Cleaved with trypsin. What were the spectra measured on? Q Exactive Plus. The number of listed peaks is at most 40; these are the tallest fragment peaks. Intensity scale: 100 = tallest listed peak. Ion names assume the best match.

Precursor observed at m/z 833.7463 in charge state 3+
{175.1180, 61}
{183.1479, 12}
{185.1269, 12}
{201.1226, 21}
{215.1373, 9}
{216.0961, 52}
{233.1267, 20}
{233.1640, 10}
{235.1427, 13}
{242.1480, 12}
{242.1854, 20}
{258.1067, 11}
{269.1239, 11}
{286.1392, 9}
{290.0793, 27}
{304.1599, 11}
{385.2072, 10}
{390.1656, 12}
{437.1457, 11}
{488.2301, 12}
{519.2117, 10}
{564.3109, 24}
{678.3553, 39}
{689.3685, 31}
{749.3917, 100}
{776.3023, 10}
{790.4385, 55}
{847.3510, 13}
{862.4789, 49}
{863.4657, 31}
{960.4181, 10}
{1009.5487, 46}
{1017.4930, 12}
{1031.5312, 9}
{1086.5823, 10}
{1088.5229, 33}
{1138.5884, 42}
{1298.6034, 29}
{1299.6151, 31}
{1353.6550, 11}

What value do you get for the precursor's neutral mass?
2498.217 Da, from (m/z − 1.00728) × 3.

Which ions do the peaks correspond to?
749.3917  y6
175.1180  y1
862.4789  y7
1009.5487  y8
1138.5884  y9
678.3553  y5
1088.5229  b9
1299.6151  y10 iso1
1298.6034  y10
290.0793  internal-C[+57.0215]E
564.3109  y4
242.1854  b2
1017.4930  b8
185.1269  internal-AL
390.1656  internal-PYE
437.1457  internal-C[+57.0215]EF
304.1599  y2
258.1067  internal-EQ
776.3023  internal-PYEEEQ

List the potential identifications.
  KIPYEEEQALC[+57.0215]EFLANFLER, 99%

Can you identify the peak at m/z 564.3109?
m/z 564.3109 is labelled y4, which refers to the last 4 residues (FLER), charge 1+.

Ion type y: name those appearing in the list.
y1, y2, y4, y5, y6, y7, y8, y9 and y10.